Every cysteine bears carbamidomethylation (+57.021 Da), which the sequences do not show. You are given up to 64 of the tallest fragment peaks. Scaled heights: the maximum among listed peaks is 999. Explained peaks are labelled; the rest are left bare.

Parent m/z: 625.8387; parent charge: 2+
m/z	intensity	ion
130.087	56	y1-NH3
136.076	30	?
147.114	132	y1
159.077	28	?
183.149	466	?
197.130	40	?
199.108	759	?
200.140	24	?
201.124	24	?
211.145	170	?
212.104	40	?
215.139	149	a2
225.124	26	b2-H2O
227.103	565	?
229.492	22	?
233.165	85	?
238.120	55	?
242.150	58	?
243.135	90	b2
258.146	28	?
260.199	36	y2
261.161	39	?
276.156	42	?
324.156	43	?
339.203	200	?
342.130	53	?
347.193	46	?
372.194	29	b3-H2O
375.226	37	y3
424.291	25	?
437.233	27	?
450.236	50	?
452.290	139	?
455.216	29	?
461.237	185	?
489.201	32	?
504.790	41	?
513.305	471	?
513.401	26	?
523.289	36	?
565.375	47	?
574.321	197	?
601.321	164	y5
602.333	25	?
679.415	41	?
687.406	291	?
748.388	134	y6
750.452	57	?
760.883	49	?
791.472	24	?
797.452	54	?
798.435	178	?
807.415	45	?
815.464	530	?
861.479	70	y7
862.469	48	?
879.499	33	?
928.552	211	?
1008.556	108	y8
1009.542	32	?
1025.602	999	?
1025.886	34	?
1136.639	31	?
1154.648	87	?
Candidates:
  ELFIFPEDIK, 0.90
Calculated mass: 1249.6594 Da
Error: +2.7 ppm
Explained intensity: 13%
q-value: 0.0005
Order not shown by the fragments: E1-L2, P6-E7

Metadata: Recorded for this sample: organism: Plasmodium falciparum; strain: NF54; extract: streptavidin pull-down of biotinylated proteins; method: nanoLC-MS/MS Orbitrap Exploris 480 DDA positive mode. Cleavage enzyme: trypsin. Note that fragmentation was by HCD.